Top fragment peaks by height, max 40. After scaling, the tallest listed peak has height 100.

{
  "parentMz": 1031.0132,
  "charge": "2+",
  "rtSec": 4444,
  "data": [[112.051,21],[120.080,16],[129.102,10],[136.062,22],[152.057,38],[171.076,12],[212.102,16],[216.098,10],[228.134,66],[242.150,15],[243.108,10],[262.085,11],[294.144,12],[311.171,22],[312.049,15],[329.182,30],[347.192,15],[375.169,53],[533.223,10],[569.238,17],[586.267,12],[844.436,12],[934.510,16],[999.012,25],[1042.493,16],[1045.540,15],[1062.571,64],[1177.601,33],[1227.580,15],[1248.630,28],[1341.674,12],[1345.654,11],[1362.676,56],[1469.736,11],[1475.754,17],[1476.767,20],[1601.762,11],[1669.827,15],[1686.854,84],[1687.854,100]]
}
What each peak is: {"1687.854": "y15 13C", "1686.854": "y15", "228.134": "b2", "1062.571": "y9", "1362.676": "y12", "375.169": "b3", "1177.601": "y10", "329.182": "y3-H2O", "1248.630": "y11", "999.012": "prec-CH4SO^2+", "311.171": "b3-CH4SO", "1476.767": "y13 13C", "569.238": "b5-NH3", "1475.754": "y13", "934.510": "y8", "120.080": "imm F", "212.102": "int PN", "1669.827": "y15-NH3", "242.150": "int IQ", "347.192": "y3", "1045.540": "y9-NH3", "586.267": "b5", "1345.654": "y12-NH3", "262.085": "int NM[Oxidation]", "1601.762": "b14", "216.098": "int QS"}
First choice: LNM[Oxidation]PNLNADQRNGFIQSL 98%
Mods: oxidation on M3
Calculated mass: 2060.0109 Da
Precursor mass error: +0.4 ppm
Intensity explained: 78%
Backbone bonds with an ion: 10 of 17
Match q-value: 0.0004
Protein match: Immunoglobulin G-binding protein A (spa, P38507)
Location: 51-68
Species: Staphylococcus aureus
Measured neutral mass: 2060.012 Da

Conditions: The sample was obtained from Homo sapiens. The sample: extract: HLA-I bound peptides (immunoprecipitation). Enzyme field: none; sample not digested. The instrument was Orbitrap Fusion Lumos, and the fragmentation method was HCD.